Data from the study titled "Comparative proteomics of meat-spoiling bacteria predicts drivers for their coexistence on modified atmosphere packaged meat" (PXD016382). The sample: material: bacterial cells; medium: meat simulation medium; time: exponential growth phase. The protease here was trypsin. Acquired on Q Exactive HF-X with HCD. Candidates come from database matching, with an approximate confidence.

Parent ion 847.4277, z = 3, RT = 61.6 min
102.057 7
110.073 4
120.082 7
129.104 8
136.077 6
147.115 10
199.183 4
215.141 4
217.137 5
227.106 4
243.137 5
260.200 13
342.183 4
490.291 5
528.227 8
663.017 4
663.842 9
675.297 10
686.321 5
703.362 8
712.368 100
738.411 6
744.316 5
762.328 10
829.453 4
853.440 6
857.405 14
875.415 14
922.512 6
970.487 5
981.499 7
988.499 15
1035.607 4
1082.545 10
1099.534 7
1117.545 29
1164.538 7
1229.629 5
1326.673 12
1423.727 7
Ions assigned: 147.115 [y1], 260.200 [y2], 490.291 [y4], 738.411 [y6], 853.440 [y7], 981.499 [y8], 1082.545 [y9], 1229.629 [y10], 1326.673 [y11], 663.842 [y11++], 1423.727 [y12], 712.368 [y12++], 528.227 [b4], 675.297 [b5], 762.328 [b6], 875.415 [b7], 988.499 [b8], 1117.545 [b9], 129.104 [y1-H2O], 703.362 [y12-H2O++], 744.316 [b6-H2O], 857.405 [b7-H2O], 970.487 [b8-H2O], 1099.534 [b9-H2O], 102.057 [a1], 215.141 [internal LE-CO], 227.106 [internal EP], 243.137 [internal LE], 342.183 [internal PPF], 686.321 [internal PPFTQD], 110.073 [Imm-H], 120.082 [Imm-F]
Ranked matches:
1. ENFHFSILEPPFTQDTFTELK | firm
Intensity explained: 90%; Bonds covered: 15 of 20; Observed mass: 2539.261 Da